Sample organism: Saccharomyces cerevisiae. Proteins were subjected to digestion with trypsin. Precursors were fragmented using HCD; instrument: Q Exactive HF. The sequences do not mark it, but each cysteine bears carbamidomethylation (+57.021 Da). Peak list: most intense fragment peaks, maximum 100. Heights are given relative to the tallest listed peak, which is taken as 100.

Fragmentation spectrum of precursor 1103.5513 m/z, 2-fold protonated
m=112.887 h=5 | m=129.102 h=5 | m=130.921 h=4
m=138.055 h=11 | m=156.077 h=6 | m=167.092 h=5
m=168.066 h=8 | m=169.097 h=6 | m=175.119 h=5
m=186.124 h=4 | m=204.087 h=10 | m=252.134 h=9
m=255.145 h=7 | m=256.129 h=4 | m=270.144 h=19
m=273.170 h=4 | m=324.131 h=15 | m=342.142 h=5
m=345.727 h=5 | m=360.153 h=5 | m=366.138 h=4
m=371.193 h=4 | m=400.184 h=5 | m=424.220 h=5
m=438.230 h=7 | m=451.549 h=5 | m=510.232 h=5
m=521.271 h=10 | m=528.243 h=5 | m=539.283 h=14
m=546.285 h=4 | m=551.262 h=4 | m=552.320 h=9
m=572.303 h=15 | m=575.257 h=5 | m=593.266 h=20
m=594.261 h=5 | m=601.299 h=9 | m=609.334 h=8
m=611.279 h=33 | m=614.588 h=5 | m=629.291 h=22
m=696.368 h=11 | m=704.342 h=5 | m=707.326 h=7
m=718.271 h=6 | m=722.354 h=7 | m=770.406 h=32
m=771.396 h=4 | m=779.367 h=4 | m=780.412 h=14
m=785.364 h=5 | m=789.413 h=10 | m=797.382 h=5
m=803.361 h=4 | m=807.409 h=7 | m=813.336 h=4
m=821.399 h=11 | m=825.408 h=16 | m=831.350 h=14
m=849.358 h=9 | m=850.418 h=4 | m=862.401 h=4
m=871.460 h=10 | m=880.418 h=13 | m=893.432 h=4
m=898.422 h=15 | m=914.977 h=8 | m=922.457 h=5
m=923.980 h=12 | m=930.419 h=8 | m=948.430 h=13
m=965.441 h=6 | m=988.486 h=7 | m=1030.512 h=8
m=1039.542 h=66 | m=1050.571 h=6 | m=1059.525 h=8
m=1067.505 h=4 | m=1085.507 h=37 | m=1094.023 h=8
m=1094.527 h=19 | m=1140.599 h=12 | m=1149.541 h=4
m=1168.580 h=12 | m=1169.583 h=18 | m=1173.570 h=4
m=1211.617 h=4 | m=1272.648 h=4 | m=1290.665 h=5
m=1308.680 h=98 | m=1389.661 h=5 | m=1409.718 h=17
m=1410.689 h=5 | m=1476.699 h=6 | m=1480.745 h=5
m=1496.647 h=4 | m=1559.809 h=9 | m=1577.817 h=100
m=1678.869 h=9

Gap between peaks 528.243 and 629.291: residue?
Gap of 101.048 observed, consistent with residue mass 101.048 for threonine (T).

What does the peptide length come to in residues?
Length: 25 residues.

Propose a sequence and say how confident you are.
AGGSSPATPATPATPATPTPSSGPK
Estimated confidence: 99%

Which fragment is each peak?
m/z 129.102: y1-H2O
m/z 169.097: int(PA)
m/z 252.134: int(PAT-H2O)
m/z 256.129: int(SPA)
m/z 270.144: int(PAT)
m/z 342.142: b5-H2O
m/z 360.153: b5
m/z 371.193: y4-NH3
m/z 510.232: b7-H2O
m/z 528.243: b7
m/z 539.283: int(PATPAT)
m/z 572.303: y6
m/z 611.279: b8-H2O
m/z 629.291: b8
m/z 696.368: y15-H2O²⁺
m/z 770.406: y8
m/z 779.367: b10-H2O
m/z 780.412: y17-H2O²⁺
m/z 789.413: y17²⁺
m/z 797.382: b10
m/z 871.460: y9
m/z 880.418: b11-H2O
m/z 898.422: b11
m/z 914.977: y20-H2O²⁺
m/z 923.980: y20²⁺
m/z 1030.512: y23-H2O²⁺
m/z 1039.542: y11
m/z 1059.525: y24-NH3²⁺
m/z 1140.599: y12
m/z 1149.541: b14-H2O
m/z 1211.617: y13
m/z 1290.665: y14-H2O
m/z 1308.680: y14
m/z 1409.718: y15
m/z 1480.745: y16
m/z 1559.809: y17-H2O
m/z 1577.817: y17
m/z 1678.869: y18